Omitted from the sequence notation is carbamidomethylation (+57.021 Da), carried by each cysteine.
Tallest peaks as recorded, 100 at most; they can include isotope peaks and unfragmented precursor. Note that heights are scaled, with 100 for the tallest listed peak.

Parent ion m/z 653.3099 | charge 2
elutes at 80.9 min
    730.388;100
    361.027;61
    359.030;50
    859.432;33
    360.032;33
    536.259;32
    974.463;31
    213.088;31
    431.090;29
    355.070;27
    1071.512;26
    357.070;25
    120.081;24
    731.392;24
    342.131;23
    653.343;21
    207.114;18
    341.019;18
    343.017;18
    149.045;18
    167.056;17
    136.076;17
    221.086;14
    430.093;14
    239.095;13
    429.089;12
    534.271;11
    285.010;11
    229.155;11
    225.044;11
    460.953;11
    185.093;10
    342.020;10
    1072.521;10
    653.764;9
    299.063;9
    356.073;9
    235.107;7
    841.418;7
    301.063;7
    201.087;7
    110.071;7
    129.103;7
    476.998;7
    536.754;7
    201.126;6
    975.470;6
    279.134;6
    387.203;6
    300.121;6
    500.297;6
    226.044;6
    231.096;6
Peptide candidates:
1) FSPDEPVFRPD | secure
Chemical formula: C60H84N14O19 | Calculated mass: 1304.6037 Da | Matched intensity: 44% | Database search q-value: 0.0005 | Protein: Acta1 protein (dpp4, B5DDZ4) | Neutral mass: 1304.605 Da | Specificity: one end was not made by the enzyme
Labelled peaks: 120.081 -> Imm-F, 185.093 -> internal-SP, 207.114 -> a2, 213.088 -> y2-H2O, 231.096 -> y2, 235.107 -> b2, 300.121 -> internal-SPD, 342.131 -> internal-PDE, 387.203 -> y3, 500.297 -> internal-PVFR, 534.271 -> y4, 536.259 -> y9++, 730.388 -> y6, 731.392 -> y6 iso1, 841.418 -> y7-H2O, 859.432 -> y7, 974.463 -> y8, 975.470 -> y8 iso1, 1071.512 -> y9, 1072.521 -> y9 iso1

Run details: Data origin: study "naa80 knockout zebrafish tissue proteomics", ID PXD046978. The sample was prepared from Danio rerio. Sample details: material: gut; genotype: wild type. The digestion used trypsin. The fragmentation method was HCD, and the measurements were made on Orbitrap Exploris 480.